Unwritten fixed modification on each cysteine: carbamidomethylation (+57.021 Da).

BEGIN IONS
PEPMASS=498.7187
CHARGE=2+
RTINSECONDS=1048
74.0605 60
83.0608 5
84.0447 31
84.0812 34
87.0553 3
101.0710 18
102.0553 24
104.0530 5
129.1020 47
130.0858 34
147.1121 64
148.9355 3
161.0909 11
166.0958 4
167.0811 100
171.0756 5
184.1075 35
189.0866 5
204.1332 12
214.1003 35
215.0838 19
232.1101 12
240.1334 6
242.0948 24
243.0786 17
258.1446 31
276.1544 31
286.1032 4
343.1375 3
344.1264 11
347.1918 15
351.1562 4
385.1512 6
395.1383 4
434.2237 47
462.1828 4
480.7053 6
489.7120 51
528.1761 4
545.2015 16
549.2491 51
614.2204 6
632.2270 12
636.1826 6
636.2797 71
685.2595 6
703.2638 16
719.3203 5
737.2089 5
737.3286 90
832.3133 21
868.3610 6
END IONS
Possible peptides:
- QMTSDSAEK [99%]
Precursor error: -0.1 ppm
Backbone bonds with an ion: 8 of 8
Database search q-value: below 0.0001
Source protein: Brain enriched myelin associated protein 1 (EGK_02280, G7N4H9)
Location: 480-488
Organism: Macaca mulatta
Neutral mass: 995.423 Da
Order not shown by the fragments: none
Peak assignments:
- immonium T, 74.06
- immonium E-H2O, 84.04
- immonium K-NH3, 84.08
- a1+, 101.07
- immonium E, 102.06
- immonium M, 104.05
- y1-H2O+, 129.10
- y1-NH3+, 130.09
- y1+, 147.11
- TS-CO internal, 161.09
- TS-H2O internal, 171.08
- TS internal, 189.09
- a2+, 232.11
- b2-H2O+, 242.09
- b2-NH3+, 243.08
- y2-H2O+, 258.14
- y2+, 276.15
- b3-NH3+, 344.13
- y3+, 347.19
- y4+, 434.22
- p-H2O++, 489.71
- b5-H2O+, 545.20
- y5+, 549.25
- b6-H2O+, 632.23
- y6+, 636.28
- b7-H2O+, 703.26
- y7-H2O+, 719.32
- y7+, 737.33
- b8-H2O+, 832.31
- y8+, 868.36

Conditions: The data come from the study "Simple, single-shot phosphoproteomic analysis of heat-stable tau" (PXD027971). The study covers Macaca mulatta and Rattus norvegicus. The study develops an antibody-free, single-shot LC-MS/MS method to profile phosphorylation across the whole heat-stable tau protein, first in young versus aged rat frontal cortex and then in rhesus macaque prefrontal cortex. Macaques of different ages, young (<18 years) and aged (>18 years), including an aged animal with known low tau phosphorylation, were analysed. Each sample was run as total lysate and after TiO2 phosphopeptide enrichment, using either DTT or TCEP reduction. Recorded for this sample: material: dorsolateral prefrontal cortex; time: 28.6 years of age; age group: aged; extract: heat-stable fraction, total lysate (unenriched). Digestion enzyme: trypsin. The instrument was Q Exactive.